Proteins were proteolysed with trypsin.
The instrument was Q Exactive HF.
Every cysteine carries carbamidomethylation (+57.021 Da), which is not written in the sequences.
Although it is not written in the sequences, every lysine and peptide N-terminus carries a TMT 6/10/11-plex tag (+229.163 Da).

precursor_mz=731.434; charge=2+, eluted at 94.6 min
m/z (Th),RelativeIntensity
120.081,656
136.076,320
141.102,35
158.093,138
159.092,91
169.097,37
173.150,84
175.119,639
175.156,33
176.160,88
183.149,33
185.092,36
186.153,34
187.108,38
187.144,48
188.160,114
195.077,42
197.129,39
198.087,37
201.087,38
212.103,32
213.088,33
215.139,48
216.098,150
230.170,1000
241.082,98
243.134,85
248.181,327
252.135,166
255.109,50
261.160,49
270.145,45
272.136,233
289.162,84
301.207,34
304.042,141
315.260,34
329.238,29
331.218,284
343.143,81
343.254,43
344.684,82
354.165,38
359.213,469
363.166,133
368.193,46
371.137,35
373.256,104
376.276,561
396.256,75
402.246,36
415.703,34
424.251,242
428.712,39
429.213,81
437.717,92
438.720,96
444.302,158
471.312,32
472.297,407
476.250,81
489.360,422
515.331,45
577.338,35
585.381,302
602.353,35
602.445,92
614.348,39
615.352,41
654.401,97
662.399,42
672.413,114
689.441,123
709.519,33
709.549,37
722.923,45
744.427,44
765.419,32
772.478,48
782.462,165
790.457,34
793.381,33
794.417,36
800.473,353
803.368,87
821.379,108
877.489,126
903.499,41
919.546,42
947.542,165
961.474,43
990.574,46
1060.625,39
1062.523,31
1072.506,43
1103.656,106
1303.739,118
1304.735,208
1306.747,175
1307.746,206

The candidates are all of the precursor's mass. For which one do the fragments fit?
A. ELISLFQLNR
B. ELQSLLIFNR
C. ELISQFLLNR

C
Counting the matched b and y ions gives 12 for A, 8 for B and 16 for C.

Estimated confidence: confident
Annotation:
| m/z | ion |
|---|---|
| 175.119 | y1 |
| 289.162 | y2 |
| 402.246 | y3 |
| 515.331 | y4 |
| 662.399 | y5 |
| 790.457 | y6 |
| 877.489 | y7 |
| 990.574 | y8 |
| 1103.656 | y9 |
| 359.213 | b1 |
| 472.297 | b2 |
| 585.381 | b3 |
| 672.413 | b4 |
| 800.473 | b5 |
| 947.542 | b6 |
| 1060.625 | b7 |
| 158.093 | y1-NH3 |
| 272.136 | y2-NH3 |
| 654.401 | b4-H2O |
| 782.462 | b5-H2O |
| 331.218 | a1 |
| 444.302 | a2 |
| 772.478 | a5 |
| 919.546 | a6 |
| 722.923 | prec-NH3++ |
| 363.166 | int SQF |
| 476.250 | int ISQF |
| 120.081 | Imm-F |
| 230.170 | whole tag |